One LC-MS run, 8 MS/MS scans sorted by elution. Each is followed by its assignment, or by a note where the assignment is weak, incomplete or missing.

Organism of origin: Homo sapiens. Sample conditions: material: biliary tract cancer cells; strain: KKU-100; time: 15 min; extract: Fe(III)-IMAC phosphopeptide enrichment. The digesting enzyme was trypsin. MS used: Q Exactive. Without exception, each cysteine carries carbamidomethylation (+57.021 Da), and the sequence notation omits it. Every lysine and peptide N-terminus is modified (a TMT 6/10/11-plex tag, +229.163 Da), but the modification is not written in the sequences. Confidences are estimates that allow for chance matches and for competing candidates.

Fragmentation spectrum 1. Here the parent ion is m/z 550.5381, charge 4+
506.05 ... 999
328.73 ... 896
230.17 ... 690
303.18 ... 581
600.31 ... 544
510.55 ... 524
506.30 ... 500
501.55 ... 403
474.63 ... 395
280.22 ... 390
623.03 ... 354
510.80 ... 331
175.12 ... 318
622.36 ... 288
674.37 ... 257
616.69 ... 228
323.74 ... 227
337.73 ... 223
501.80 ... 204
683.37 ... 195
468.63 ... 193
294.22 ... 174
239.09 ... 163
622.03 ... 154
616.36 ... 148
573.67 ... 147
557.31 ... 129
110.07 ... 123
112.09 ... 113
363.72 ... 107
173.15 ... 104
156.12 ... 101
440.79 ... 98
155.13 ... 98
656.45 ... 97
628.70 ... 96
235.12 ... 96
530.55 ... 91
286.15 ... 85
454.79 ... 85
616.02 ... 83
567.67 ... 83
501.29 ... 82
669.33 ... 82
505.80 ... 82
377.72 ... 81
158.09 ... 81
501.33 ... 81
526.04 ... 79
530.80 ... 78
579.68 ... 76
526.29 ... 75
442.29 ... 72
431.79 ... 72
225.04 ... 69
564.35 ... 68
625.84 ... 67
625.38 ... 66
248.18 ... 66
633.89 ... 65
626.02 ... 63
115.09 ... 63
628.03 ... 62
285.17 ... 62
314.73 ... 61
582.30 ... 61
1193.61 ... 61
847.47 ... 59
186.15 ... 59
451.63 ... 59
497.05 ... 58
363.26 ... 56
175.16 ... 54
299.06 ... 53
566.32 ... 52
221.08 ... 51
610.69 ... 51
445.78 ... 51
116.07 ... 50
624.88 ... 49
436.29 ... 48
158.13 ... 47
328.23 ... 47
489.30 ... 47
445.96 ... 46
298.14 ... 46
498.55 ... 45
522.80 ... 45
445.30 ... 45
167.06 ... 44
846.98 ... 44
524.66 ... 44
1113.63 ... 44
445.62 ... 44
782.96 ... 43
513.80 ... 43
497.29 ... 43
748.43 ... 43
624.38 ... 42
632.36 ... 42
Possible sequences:
- KS[+79.9663]PHSKS[+79.9663]PAEQR 98%
Precursor error: +0.6 ppm
Explained intensity: 33%
Protein match: Serine/threonine-protein kinase A-Raf (ARAF, P10398)
Taxon: Homo sapiens
Interpreted peaks: 175.12 = y1 | 303.18 = y2 | 600.31 = y5 | 294.22 = b1(2+) | 377.72 = b2(2+) | 158.09 = y1-NH3 | 285.17 = y2-H2O | 286.15 = y2-NH3 | 582.30 = y5-H2O | 669.33 = y6-H3PO4 | 513.80 = y7-H3PO4(2+) | 1113.63 = y8-H3PO4 | 557.31 = y8-H3PO4(2+) | 625.84 = y9-H3PO4(2+) | 674.37 = y10-H3PO4(2+) | 656.45 = b2-H3PO4 | 328.73 = b2-H3PO4(2+) | 445.78 = b4-H3PO4(2+) | 489.30 = b5-H3PO4(2+) | 526.04 = p-H3PO4(4+) | 298.14 = int(PAE) | 110.07 = imm(H) | 112.09 = imm(R-NH3) | 230.17 = tag ion | 526.29 = p-H3PO4(4+) 13C

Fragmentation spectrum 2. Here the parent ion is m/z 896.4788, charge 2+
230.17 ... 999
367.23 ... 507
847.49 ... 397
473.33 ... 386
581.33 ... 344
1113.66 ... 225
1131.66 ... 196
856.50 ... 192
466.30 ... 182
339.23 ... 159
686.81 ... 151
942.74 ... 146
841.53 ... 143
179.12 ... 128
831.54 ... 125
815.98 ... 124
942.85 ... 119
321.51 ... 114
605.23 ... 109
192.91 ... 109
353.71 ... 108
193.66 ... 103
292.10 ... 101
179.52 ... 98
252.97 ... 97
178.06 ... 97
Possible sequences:
- HVDSLSQRS[+79.9663]PK 65%
- HVDS[+79.9663]LSQRSPK 15%
- HVDSLS[+79.9663]QRSPK 10%
The doubt is over which residue is modified.
Protein match: Septin-9 (SEPTIN9, Q9UHD8)
Taxon: Homo sapiens
Interpreted peaks for the first candidate: 473.33 = y2 | 367.23 = b1 | 466.30 = b2 | 581.33 = b3 | 1113.66 = y8-H3PO4 | 339.23 = a1 | 847.49 = p-H3PO4(2+) | 230.17 = tag ion

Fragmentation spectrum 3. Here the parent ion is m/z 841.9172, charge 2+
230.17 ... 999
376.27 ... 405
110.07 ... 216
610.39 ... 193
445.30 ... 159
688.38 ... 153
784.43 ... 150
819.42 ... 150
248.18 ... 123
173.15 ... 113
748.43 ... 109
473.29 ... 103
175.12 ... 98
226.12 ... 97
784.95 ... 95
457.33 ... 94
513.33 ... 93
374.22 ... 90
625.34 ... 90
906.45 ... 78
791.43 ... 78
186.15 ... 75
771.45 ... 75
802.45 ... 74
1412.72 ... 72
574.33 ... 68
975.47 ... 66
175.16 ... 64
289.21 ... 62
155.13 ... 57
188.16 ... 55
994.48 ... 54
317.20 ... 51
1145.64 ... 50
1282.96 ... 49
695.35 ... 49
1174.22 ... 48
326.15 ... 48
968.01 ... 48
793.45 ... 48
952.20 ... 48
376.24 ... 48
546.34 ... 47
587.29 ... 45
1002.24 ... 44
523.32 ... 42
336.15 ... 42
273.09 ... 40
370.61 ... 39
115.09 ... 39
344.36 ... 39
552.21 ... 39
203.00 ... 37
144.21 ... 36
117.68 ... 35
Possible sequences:
- SGVTNMSS[+79.9663]PHK 98%
Precursor error: -3.9 ppm
Explained intensity: 56%
Protein match: TBC1 domain family member 13 (TBC1D13, Q9NVG8)
Taxon: Homo sapiens
Interpreted peaks: 376.27 = y1 | 513.33 = y2 | 610.39 = y3 | 317.20 = b1 | 374.22 = b2 | 473.29 = b3 | 574.33 = b4 | 688.38 = b5 | 819.42 = b6 | 906.45 = b7 | 975.47 = b8-H3PO4 | 289.21 = a1 | 445.30 = a3 | 546.34 = a4 | 791.43 = a6 | 110.07 = imm(H) | 230.17 = tag ion

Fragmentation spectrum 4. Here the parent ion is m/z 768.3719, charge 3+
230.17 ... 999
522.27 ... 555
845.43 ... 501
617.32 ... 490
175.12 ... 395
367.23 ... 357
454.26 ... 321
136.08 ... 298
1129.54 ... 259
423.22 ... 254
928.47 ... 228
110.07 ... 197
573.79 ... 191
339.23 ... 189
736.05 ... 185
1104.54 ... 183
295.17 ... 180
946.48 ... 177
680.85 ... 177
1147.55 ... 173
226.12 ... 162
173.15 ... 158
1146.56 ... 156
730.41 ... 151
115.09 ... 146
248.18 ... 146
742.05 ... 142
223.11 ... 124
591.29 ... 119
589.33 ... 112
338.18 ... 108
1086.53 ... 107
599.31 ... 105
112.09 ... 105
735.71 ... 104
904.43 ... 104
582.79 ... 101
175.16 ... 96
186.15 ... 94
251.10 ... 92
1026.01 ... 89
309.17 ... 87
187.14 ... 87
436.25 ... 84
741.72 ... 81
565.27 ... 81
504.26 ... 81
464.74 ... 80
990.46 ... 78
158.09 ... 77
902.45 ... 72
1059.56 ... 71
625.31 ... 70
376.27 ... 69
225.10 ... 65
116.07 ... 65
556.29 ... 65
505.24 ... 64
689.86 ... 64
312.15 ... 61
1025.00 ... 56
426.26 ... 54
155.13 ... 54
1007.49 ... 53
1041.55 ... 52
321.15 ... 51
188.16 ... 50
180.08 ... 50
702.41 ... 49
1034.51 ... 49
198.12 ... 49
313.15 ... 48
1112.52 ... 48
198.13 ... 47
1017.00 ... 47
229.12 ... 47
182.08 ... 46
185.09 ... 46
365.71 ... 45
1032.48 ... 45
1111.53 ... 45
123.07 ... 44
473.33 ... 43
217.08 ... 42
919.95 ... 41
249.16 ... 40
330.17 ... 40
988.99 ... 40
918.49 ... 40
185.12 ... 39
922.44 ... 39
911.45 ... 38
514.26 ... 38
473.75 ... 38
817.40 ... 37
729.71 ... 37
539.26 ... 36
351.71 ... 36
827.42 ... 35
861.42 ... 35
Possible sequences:
- HSYIDTIPQSSRS[+79.9663]PSYR 95%
Precursor error: -0.3 ppm
Explained intensity: 68%
Protein match: Cyclin-dependent kinase-like 5 (CDKL5, O76039)
Taxon: Homo sapiens
Interpreted peaks: 175.12 = y1 | 338.18 = y2 | 522.27 = y4 | 367.23 = b1 | 454.26 = b2 | 617.32 = b3 | 309.17 = b3(2+) | 730.41 = b4 | 365.71 = b4(2+) | 845.43 = b5 | 423.22 = b5(2+) | 946.48 = b6 | 473.75 = b6(2+) | 1059.56 = b7 | 158.09 = y1-NH3 | 321.15 = y2-NH3 | 504.26 = y4-H2O | 505.24 = y4-NH3 | 591.29 = y5-H3PO4 | 1146.56 = y10-H3PO4 | 573.79 = y10-H3PO4(2+) | 680.85 = y12-H3PO4(2+) | 919.95 = y16-H3PO4(2+) | 436.25 = b2-H2O | 599.31 = b3-H2O | 827.42 = b5-H2O | 928.47 = b6-H2O | 464.74 = b6-H2O(2+) | 1041.55 = b7-H2O | 339.23 = a1 | 426.26 = a2 | 589.33 = a3 | 702.41 = a4 | 918.49 = a6 | 735.71 = p-H3PO4(3+) | 185.09 = int(PS) | 198.12 = int(PQ-CO) | 217.08 = int(DT) | 223.11 = int(SY-CO) | 226.12 = int(PQ) | 229.12 = int(ID) | 251.10 = int(SY) | 312.15 = int(IDT-H2O) | 313.15 = int(PQS) | 330.17 = int(IDT) | 556.29 = int(PQSSR) | 110.07 = imm(H) | 112.09 = imm(R-NH3) | 136.08 = imm(Y) | 230.17 = tag ion | 736.05 = p-H3PO4(3+) 13C

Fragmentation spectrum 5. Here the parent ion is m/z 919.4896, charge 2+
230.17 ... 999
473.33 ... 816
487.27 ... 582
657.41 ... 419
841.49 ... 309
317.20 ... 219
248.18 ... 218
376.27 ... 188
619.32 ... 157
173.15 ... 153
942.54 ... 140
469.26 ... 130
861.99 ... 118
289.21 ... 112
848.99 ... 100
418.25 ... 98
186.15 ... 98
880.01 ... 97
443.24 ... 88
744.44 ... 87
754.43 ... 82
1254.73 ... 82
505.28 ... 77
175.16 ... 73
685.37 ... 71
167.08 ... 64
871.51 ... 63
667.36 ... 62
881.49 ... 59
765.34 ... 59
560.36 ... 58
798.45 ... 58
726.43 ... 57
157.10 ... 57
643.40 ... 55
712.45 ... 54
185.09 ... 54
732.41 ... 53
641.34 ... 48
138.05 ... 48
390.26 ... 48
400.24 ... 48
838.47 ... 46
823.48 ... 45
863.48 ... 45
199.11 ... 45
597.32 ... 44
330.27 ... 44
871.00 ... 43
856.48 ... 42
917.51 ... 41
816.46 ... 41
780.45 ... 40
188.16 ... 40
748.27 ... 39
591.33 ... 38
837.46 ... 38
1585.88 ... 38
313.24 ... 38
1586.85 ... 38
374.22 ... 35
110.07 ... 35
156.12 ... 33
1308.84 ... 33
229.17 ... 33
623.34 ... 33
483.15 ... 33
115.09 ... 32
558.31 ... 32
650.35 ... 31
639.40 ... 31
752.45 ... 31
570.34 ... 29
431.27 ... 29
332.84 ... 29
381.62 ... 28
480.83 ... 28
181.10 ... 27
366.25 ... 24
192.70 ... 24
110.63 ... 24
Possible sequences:
- STS[+79.9663]PTLTPSPSPK 45%
- STSPT[+79.9663]LTPSPSPK 40%
- STSPTLT[+79.9663]PSPSPK 10%
The doubt is over which residue is modified.
Protein match: Ankyrin repeat and SAM domain-containing protein 6 (ANKS6, Q68DC2)
Taxon: Homo sapiens
Interpreted peaks for the first candidate: 376.27 = y1 | 473.33 = y2 | 560.36 = y3 | 657.41 = y4 | 744.44 = y5 | 841.49 = y6 | 942.54 = y7 | 317.20 = b1 | 418.25 = b2 | 639.40 = y4-H2O | 726.43 = y5-H2O | 823.48 = y6-H2O | 400.24 = b2-H2O | 487.27 = b3-H3PO4 | 685.37 = b5-H3PO4 | 765.34 = b5-H2O | 798.45 = b6-H3PO4 | 289.21 = a1 | 390.26 = a2 | 157.10 = int(PS-CO) | 167.08 = int(PS-H2O) | 181.10 = int(PT-H2O) | 185.09 = int(PS) | 199.11 = int(PT) | 597.32 = int(PTLTPS) | 230.17 = tag ion

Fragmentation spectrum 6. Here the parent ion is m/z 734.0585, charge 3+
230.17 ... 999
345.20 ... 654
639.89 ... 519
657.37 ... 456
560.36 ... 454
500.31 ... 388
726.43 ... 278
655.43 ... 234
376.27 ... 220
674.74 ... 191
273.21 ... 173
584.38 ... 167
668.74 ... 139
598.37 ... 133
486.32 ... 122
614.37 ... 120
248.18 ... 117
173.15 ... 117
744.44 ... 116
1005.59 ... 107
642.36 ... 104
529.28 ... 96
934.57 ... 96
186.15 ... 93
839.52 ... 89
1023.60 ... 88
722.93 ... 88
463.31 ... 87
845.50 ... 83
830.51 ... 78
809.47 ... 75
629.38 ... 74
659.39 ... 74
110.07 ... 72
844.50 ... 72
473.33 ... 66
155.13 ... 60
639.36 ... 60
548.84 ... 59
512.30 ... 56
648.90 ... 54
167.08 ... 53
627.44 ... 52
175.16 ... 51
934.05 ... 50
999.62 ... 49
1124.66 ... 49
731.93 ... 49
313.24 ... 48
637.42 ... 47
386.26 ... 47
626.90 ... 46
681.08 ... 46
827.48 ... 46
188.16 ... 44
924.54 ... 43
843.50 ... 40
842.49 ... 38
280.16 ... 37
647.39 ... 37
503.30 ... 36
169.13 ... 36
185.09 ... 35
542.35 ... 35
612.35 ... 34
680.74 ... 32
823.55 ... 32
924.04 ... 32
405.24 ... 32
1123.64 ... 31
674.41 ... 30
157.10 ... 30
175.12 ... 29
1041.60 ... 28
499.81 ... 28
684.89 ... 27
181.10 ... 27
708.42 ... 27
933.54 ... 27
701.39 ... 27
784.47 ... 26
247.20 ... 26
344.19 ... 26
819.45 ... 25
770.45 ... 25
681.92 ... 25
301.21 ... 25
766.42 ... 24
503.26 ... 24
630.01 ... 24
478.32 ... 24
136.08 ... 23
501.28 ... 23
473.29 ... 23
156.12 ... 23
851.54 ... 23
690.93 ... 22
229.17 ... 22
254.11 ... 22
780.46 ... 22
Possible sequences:
- DPSIKPVT[+79.9663]PS[+79.9663]PSK 99%
Precursor error: -1.1 ppm
Explained intensity: 49%
Protein match: Inactive tyrosine-protein kinase PEAK1 (PEAK1, Q9H792)
Taxon: Homo sapiens
Interpreted peaks: 376.27 = y1 | 463.31 = y2 | 560.36 = y3 | 345.20 = b1 | 529.28 = b3 | 642.36 = b4 | 999.62 = b5 | 500.31 = b5(2+) | 548.84 = b6(2+) | 598.37 = b7(2+) | 542.35 = y3-H2O | 629.38 = y4-H3PO4 | 726.43 = y5-H3PO4 | 639.89 = b8-H3PO4(2+) | 501.28 = a3 | 614.37 = a4 | 701.39 = p-H3PO4(3+) | 655.43 = int(PSIK) | 230.17 = tag ion

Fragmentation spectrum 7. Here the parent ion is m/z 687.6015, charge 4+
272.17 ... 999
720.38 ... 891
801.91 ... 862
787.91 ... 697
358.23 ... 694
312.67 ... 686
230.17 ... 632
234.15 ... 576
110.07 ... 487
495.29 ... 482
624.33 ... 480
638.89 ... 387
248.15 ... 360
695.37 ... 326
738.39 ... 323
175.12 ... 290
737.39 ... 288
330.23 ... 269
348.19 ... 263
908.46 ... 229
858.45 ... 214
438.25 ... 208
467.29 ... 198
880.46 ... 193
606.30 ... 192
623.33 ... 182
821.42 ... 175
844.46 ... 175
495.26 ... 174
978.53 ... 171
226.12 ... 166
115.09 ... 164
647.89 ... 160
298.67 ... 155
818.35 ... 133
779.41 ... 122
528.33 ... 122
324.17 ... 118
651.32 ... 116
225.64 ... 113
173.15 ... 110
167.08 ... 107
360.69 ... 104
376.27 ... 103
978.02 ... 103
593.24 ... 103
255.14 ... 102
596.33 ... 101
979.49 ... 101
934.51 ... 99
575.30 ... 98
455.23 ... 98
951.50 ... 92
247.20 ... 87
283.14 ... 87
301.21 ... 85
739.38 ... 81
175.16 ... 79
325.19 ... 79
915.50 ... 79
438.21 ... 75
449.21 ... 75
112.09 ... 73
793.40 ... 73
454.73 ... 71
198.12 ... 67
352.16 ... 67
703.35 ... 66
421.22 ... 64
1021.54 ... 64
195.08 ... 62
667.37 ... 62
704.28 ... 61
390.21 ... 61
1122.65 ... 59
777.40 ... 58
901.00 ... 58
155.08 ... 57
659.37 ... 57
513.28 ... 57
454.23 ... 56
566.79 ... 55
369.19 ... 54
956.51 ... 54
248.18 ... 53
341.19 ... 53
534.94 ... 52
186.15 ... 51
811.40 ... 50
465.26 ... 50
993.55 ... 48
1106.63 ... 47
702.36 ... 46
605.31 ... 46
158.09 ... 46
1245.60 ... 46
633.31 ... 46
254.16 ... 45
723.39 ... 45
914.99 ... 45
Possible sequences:
- QHEAPSNRPLNELLTPQGPS[+79.9663]PR 99%
Precursor error: +0.5 ppm
Explained intensity: 62%
Protein match: Serine/threonine-protein kinase A-Raf (ARAF, P10398)
Taxon: Homo sapiens
Interpreted peaks: 175.12 = y1 | 272.17 = y2 | 593.24 = y5 | 818.35 = y7 | 358.23 = b1 | 248.15 = b2(2+) | 624.33 = b3 | 312.67 = b3(2+) | 695.37 = b4 | 348.19 = b4(2+) | 575.30 = b8(2+) | 737.39 = b11(2+) | 801.91 = b12(2+) | 534.94 = b12(3+) | 858.45 = b13(2+) | 914.99 = b14(2+) | 158.09 = y1-NH3 | 254.16 = y2-H2O | 255.14 = y2-NH3 | 341.19 = y3-H3PO4 | 438.25 = y4-H3PO4 | 495.26 = y5-H3PO4 | 623.33 = y6-H3PO4 | 704.28 = y6-NH3 | 720.38 = y7-H3PO4 | 360.69 = y7-H3PO4(2+) | 821.42 = y8-H3PO4 | 934.51 = y9-H3PO4 | 978.02 = y18-H3PO4(2+) | 566.79 = b8-NH3(2+) | 793.40 = b12-NH3(2+) | 956.51 = b15-H2O(2+) | 330.23 = a1 | 467.29 = a2 | 596.33 = a3 | 667.37 = a4 | 155.08 = int(GP) | 198.12 = int(PQ-CO) | 226.12 = int(PQ) | 283.14 = int(PQG) | 325.19 = int(PLN) | 454.23 = int(PLNE) | 455.23 = int(PSNR) | 110.07 = imm(H) | 112.09 = imm(R-NH3) | 230.17 = tag ion | 915.50 = b14(2+) 13C | 978.53 = y18-H3PO4(2+) 13C

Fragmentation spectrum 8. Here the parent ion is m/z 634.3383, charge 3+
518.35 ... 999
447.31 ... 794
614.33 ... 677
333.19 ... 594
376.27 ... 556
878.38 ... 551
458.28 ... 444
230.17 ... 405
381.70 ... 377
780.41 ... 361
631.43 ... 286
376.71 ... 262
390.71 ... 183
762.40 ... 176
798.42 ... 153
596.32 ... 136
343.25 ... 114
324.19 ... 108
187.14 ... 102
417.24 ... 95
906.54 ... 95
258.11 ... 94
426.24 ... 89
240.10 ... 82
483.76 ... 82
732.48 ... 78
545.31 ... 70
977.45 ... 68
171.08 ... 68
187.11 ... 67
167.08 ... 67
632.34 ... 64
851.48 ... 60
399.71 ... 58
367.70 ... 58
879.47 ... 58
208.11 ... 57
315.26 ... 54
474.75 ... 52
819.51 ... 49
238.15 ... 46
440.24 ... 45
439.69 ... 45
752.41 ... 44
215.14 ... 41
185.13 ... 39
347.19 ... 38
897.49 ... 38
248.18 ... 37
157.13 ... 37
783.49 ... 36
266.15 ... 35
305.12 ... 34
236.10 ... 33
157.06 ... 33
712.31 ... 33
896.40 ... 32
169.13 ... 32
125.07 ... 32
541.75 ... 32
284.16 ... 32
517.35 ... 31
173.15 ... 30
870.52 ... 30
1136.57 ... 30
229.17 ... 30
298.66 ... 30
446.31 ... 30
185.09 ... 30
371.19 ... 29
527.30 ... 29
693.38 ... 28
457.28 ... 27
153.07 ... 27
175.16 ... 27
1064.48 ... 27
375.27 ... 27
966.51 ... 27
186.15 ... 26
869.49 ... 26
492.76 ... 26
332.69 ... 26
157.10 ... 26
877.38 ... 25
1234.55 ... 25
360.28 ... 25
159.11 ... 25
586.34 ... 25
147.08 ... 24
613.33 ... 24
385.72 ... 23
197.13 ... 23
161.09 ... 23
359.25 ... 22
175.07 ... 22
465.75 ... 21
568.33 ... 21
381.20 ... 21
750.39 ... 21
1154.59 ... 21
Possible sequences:
- LDSS[+79.9663]PSVSSTLAAK 95%
Precursor error: -1.5 ppm
Explained intensity: 59%
Protein match: Treacle protein (TCOF1, Q13428)
Taxon: Homo sapiens
Interpreted peaks: 376.27 = y1 | 447.31 = y2 | 518.35 = y3 | 631.43 = y4 | 732.48 = y5 | 819.51 = y6 | 906.54 = y7 | 343.25 = b1 | 458.28 = b2 | 545.31 = b3 | 712.31 = b4 | 896.40 = b6 | 359.25 = y1-NH3 | 586.34 = y10-H2O(2+) | 527.30 = b3-H2O | 614.33 = b4-H3PO4 | 798.42 = b6-H3PO4 | 878.38 = b6-H2O | 897.49 = b7-H3PO4 | 977.45 = b7-H2O | 1064.48 = b8-H2O | 315.26 = a1 | 147.08 = int(SS-CO) | 157.06 = int(SS-H2O) | 157.10 = int(PS-CO) | 157.13 = int(LA-CO) | 159.11 = int(SV-CO) | 167.08 = int(PS-H2O) | 175.07 = int(SS) | 185.09 = int(PS) | 185.13 = int(LA) | 187.11 = int(SV) | 187.14 = int(TL-CO) | 197.13 = int(TL-H2O) | 215.14 = int(TL) | 266.15 = int(PSV-H2O) | 284.16 = int(PSV) | 371.19 = int(PSVS) | 230.17 = tag ion